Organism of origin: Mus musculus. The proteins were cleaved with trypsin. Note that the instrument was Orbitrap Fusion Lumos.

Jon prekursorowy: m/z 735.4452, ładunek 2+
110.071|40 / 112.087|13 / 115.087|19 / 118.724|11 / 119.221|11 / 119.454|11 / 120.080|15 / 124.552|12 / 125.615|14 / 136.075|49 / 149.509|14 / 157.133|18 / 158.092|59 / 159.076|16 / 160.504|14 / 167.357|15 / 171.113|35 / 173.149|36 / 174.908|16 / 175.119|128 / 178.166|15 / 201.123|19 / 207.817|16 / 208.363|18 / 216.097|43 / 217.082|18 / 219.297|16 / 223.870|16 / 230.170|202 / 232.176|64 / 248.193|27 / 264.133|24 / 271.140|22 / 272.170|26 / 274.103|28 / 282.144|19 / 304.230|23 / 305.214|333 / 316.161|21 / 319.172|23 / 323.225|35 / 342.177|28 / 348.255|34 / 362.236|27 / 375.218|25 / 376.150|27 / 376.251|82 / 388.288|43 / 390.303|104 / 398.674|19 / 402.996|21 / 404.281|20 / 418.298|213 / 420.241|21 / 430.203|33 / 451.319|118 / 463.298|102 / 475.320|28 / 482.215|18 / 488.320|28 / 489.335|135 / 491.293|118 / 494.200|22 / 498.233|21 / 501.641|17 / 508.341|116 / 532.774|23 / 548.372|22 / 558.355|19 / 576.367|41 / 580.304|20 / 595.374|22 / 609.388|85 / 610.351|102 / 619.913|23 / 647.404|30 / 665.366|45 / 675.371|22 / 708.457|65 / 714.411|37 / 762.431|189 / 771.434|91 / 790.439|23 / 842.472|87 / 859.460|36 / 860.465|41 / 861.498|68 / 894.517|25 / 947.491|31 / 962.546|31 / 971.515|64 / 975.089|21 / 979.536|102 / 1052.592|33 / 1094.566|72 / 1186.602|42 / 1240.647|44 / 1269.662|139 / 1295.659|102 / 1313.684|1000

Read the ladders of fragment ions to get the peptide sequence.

Precursor m/z 735.4452 at 2+ works out to 1468.876 Da neutral mass.

Stepping through the y ions from the C-terminus, beginning from water plus a proton (19.018):
y1 451.319: +432.301 = K(+304.21)
y2 508.341: +57.022 = G
y3 609.388: +101.047 = T
y4 708.457: +99.069 = V
y? 894.517: +186.060 = a gap that could be W, or A + D, or E + G
y? 1052.592: +158.075 = a gap that could be A + S, or G + T
Whole peptide (MH+) minus the last y ion: 417.29 = L/I with the terminal +304.21

b ions in order from the N-terminus, measured from a proton (1.007):
b1 418.298: +417.291 = L/I with the terminal +304.21
b2 489.335: +71.037 = A
b3 576.367: +87.032 = S
b4 647.404: +71.037 = A
b5 762.431: +115.027 = D
b6 861.498: +99.067 = V
b7 962.546: +101.048 = T
Remaining mass between the last b ion and MH+ - H2O: 489.33 = a gap that could be G + K(+304.21)

(tmtpro)-LASADVTGK(tmtpro) is the matched peptide, and its calculated mass is 1468.875 Da. The ladders do not distinguish L from I.

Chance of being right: 99%
Ions assigned:
int. SAD 274.103
tag ion 305.214
a1 390.303
b1 418.298
y1 451.319
b2 489.335
y2 508.341
a3 548.372
b3-H2O 558.355
b3 576.367
y3 609.388
b4 647.404
y4 708.457
b5 762.431
b6 861.498
y6 894.517
b7 962.546
y8 1052.592